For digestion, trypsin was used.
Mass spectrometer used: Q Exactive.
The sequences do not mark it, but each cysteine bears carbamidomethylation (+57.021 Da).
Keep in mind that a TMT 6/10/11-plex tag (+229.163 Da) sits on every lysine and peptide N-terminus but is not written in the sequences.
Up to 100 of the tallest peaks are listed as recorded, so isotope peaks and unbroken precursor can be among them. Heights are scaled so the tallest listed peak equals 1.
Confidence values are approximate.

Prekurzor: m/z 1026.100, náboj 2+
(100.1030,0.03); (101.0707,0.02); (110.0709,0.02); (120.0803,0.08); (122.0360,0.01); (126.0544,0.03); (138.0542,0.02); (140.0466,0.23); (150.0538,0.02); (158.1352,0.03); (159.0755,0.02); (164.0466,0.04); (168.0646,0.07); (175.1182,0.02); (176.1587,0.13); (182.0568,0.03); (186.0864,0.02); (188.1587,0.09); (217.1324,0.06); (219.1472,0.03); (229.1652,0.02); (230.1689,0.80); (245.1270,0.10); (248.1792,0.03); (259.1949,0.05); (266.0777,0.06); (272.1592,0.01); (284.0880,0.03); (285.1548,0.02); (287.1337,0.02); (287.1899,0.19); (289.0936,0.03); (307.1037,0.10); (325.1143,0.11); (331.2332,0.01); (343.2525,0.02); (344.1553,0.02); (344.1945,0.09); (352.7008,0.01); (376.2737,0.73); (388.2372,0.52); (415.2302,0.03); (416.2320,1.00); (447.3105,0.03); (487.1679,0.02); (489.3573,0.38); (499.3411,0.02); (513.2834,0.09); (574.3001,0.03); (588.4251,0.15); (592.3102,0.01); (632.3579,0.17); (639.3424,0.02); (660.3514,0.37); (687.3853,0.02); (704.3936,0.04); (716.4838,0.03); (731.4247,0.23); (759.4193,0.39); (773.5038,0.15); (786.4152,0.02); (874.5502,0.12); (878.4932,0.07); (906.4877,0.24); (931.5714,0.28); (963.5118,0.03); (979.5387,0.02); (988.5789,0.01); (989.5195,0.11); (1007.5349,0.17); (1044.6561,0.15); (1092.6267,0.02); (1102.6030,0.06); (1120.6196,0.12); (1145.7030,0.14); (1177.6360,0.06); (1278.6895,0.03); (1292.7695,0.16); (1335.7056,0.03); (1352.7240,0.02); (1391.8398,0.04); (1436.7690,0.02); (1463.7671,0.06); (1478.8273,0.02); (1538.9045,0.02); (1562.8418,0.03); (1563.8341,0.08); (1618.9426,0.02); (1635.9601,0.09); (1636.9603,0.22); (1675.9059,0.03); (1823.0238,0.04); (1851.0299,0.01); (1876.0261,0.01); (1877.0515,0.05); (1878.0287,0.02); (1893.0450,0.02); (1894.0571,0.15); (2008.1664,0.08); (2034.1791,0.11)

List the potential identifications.
GEPFVFTLGTGQVIK
How sure: near certain

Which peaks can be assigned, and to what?
101.0707 -> immonium Q | 120.0803 -> immonium F | 159.0755 -> int(GT) | 186.0864 -> int(GQ) | 217.1324 -> int(PF-CO) | 230.1689 -> cleaved tag | 245.1270 -> int(PF) | 259.1949 -> a(1) | 272.1592 -> int(TLG) | 285.1548 -> int(GQV) | 287.1337 -> int(TGQ) | 287.1899 -> b(1) | 344.1553 -> int(GTGQ) | 344.1945 -> int(PFV) | 376.2737 -> y(1) | 388.2372 -> a(2) | 416.2320 -> b(2) | 489.3573 -> y(2) | 513.2834 -> b(3) | 588.4251 -> y(3) | 592.3102 -> int(PFVFT) | 632.3579 -> a(4) | 660.3514 -> b(4) | 716.4838 -> y(4) | 731.4247 -> a(5) | 759.4193 -> b(5) | 773.5038 -> y(5) | 874.5502 -> y(6) | 878.4932 -> a(6) | 906.4877 -> b(6) | 931.5714 -> y(7) | 979.5387 -> a(7) | 989.5195 -> b(7)-H2O | 1007.5349 -> b(7) | 1044.6561 -> y(8) | 1092.6267 -> a(8) | 1102.6030 -> b(8)-H2O | 1120.6196 -> b(8) | 1145.7030 -> y(9) | 1177.6360 -> b(9) | 1278.6895 -> b(10) | 1292.7695 -> y(10) | 1335.7056 -> b(11) | 1391.8398 -> y(11) | 1463.7671 -> b(12) | 1538.9045 -> y(12) | 1562.8418 -> b(13) | 1618.9426 -> y(13)-NH3 | 1635.9601 -> y(13) | 1675.9059 -> b(14)

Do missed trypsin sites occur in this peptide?
No site was missed.

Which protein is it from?
peptidylprolyl isomerase (NEMVEDRAFT_v1g28706, A7S7R3), residues 62 to 76.

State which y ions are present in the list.
y1, y2, y3, y4, y5, y6, y7, y8, y9, y10, y11, y12 and y13.